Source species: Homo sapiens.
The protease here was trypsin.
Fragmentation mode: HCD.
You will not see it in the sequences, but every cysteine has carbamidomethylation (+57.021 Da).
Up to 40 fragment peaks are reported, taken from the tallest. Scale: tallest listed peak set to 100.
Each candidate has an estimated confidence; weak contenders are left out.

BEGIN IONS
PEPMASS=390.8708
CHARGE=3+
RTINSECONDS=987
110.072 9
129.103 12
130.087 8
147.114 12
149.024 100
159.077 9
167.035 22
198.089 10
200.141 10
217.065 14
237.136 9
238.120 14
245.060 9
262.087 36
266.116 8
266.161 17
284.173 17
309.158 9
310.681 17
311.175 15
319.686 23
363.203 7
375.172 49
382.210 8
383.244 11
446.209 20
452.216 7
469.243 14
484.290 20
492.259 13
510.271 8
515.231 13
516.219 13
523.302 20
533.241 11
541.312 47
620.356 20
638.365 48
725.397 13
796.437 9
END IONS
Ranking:
* M(ox)NIASPGTVHK	0.99
Mods: oxidation on M1 | Elemental formula: C49H83N15O16S | Calculated monoisotopic mass: 1169.5863 Da | Error: +3.6 ppm | Share of listed intensity explained: 74% | Bond coverage: 9 of 10 | Neutral mass: 1169.591 Da | Residues whose order the peaks leave open: M1-N2
Ion assignments: [(110.07, "H immonium"), (129.10, "y1-H2O"), (130.09, "y1-NH3"), (147.11, "y1"), (159.08, "int. AS"), (198.09, "b2-CH4SO"), (237.14, "int. VH"), (245.06, "b2-NH3"), (262.09, "b2"), (266.16, "y2-H2O"), (284.17, "y2"), (310.68, "y6-H2O++"), (311.18, "y6-NH3++"), (319.69, "y6++"), (363.20, "y7++"), (375.17, "b3"), (382.21, "b4-CH4SO"), (383.24, "y3"), (446.21, "b4"), (469.24, "b5-CH4SO"), (484.29, "y4"), (492.26, "int. PGTVH"), (515.23, "b5-H2O"), (516.22, "b5-NH3"), (523.30, "y5-H2O"), (533.24, "b5"), (541.31, "y5"), (620.36, "y6-H2O"), (638.37, "y6"), (725.40, "y7"), (796.44, "y8")]